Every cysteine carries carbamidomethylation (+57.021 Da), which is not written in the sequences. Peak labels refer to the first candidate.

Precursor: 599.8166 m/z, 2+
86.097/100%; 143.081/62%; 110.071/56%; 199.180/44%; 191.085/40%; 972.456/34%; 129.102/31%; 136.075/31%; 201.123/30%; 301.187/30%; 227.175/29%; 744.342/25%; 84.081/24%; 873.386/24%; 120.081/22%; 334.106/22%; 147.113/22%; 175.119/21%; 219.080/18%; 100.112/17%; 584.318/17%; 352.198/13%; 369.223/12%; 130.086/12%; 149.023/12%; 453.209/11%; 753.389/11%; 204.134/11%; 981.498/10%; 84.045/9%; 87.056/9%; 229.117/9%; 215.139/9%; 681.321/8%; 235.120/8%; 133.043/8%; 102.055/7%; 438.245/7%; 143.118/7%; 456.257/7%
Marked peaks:
175.12: y1 +R
369.22: y3 +PP
456.26: y4 +S
584.32: y6 +GA
744.34: y7 +C
873.39: y8 +E
972.46: y9 +V
227.18: b2 +LI
352.20: y3-NH3
438.25: y4-H2O
199.18: a2
84.05: imm E-H2O
86.10: imm L/I
102.06: imm E
133.04: imm C(cam)
Proposed sequence: LIVECGASPPR (confident, 99%)
Mods: only the fixed ones
Monoisotopic mass: 1197.6176 Da
Error: +0.9 ppm
Cleavages seen: 7 of 10
Measured neutral mass: 1197.619 Da
Order not fixed by the main ion series: G6-A7

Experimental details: Sampled organism(s): Schistosoma mansoni. The study maps the proteins of the esophagus and gut of adult Schistosoma mansoni to find vaccine candidates targeted by protective immunity. Dissected esophageal fragments and male heads were compared by shotgun proteomics with the posterior third of the male body, used as a reference proteome for relative quantification. Experimental condition: material: male posterior third (back end); time: adult, 45 days after mouse infection; sex: male. The protease here was trypsin.